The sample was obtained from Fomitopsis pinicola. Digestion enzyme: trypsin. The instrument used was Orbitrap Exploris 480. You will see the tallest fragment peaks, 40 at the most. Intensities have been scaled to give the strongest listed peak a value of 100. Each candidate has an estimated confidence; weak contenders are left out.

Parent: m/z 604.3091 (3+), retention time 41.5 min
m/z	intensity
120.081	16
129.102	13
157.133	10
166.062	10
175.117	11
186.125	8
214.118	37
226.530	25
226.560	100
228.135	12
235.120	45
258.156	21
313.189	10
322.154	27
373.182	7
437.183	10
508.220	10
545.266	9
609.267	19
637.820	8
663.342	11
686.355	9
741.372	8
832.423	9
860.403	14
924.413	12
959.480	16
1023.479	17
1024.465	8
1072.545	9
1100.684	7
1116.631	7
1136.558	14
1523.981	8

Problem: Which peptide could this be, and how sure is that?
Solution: GGVVQPHIVTDVTADM(ox)R
Chance of being right: 99%
Alternative assignments: none in contention

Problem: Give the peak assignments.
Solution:
175.117	y1
186.125	a3
214.118	b3
258.156	y2-CH4SO
313.189	b4
322.154	y2
373.182	y3-CH4SO
437.183	y3
508.220	y4
545.266	y5-CH4SO
609.267	y5
924.413	y8
959.480	y9-CH4SO
1023.479	y9
1136.558	y10

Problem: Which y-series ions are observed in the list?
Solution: y1, y2, y3, y4, y5, y8, y9 and y10.

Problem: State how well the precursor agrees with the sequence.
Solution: The deviation from the calculated m/z of 604.3087 is +0.6 ppm.